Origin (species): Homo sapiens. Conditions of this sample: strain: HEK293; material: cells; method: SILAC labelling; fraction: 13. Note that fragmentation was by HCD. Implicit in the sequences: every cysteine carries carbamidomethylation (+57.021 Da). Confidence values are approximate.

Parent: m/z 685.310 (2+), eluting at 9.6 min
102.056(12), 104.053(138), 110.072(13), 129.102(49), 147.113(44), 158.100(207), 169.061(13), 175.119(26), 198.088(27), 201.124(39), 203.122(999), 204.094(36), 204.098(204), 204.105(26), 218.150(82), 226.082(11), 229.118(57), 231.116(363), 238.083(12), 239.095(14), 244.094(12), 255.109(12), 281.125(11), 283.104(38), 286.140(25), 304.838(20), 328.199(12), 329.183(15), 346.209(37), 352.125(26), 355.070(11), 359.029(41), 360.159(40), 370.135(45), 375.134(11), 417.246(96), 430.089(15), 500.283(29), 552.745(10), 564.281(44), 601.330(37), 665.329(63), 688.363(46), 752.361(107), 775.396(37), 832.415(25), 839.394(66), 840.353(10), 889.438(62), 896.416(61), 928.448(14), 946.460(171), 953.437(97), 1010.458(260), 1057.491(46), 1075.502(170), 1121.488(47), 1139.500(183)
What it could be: {"MVEGGGSSTM(ox)AQAK": "near certain"}
Modified residues: oxidation on M10 | Elemental formula: C53H92N16O22S2 | Theoretical neutral mass: 1368.6014 Da | Explained intensity: 80% | Bonds covered: 12 of 13 | Protein: Uroporphyrinogen decarboxylase (UROD, P06132) | Location: 165-178 | Organism: Homo sapiens | Measured neutral mass: 1368.605 Da | Order taken from the database: M1-V2
Identified fragments:
203.122	a2
231.116	b2
1010.458	y11
1139.500	y12
946.460	y11-CH4SO
1075.502	y12-CH4SO
104.053	imm. M
752.361	y7
953.437	y10
417.246	y4
218.150	y2
839.394	y8
665.329	y6
889.438	y10-CH4SO
896.416	y9
229.118	int(VE)
129.102	y1-H2O
1121.488	y12-H2O
688.363	y7-CH4SO
564.281	y5
147.113	y1
360.159	b3
201.124	y2-NH3
346.209	y3
775.396	y8-CH4SO
601.330	y6-CH4SO
500.283	y5-CH4SO
832.415	y9-CH4SO
286.140	int(VEG)
329.183	y3-NH3
102.056	imm. E
328.199	y3-H2O
244.094	int(EGG)
226.082	int(EGG-H2O)